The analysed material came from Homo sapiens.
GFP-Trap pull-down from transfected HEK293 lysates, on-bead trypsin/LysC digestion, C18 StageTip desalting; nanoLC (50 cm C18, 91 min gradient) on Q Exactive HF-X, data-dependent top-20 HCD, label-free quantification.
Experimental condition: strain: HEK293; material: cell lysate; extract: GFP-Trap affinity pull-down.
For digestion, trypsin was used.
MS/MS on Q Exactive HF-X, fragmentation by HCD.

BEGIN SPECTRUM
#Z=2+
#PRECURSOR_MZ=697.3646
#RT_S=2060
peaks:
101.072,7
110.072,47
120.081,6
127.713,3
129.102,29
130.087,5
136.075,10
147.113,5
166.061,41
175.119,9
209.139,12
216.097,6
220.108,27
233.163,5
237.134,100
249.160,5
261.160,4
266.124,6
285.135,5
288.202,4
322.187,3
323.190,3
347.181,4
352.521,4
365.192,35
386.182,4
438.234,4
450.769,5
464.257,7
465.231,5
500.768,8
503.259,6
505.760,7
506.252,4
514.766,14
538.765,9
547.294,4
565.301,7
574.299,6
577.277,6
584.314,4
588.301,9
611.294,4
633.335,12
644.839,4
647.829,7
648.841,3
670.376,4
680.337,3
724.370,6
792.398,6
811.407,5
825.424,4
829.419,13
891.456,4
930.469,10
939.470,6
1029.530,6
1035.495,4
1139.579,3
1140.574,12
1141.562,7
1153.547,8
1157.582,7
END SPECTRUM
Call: VHQVTPQTHFIS
Confidence: 0.99
Alternatives: nothing close
Modifications: none
Chemical formula: C63H96N18O18
Calculated mass: 1392.7150 Da
Precursor error: -0.3 ppm
Matched intensity: 59%
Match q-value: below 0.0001
Source protein: PITH domain-containing protein 1 (PITHD1, Q9GZP4)
Organism: Homo sapiens
Observed mass: 1392.715 Da
Order taken from the database: P6-T8
Ion assignments: 237.134 = b2, 110.072 = imm H, 365.192 = b3, 514.766 = b9 2+, 829.419 = y7, 209.139 = a2, 1140.574 = y10-NH3, 930.469 = y8, 588.301 = b10 2+, 464.257 = b4, 101.072 = imm Q, 647.829 = y11 2+, 505.760 = b9-H2O 2+, 565.301 = b5, 1157.582 = y10, 266.124 = int HQ, 503.259 = y4, 724.370 = int PQTHFI, 120.081 = imm F, 1029.530 = y9, 285.135 = int HF, 811.407 = y7-H2O, 233.163 = int FI-CO, 547.294 = b5-H2O, 506.252 = b9-NH3 2+, 611.294 = int PQTHF, 386.182 = int THF, 891.456 = b8, 347.181 = b3-H2O, 261.160 = int FI, 644.839 = b11 2+, 1139.579 = y10-H2O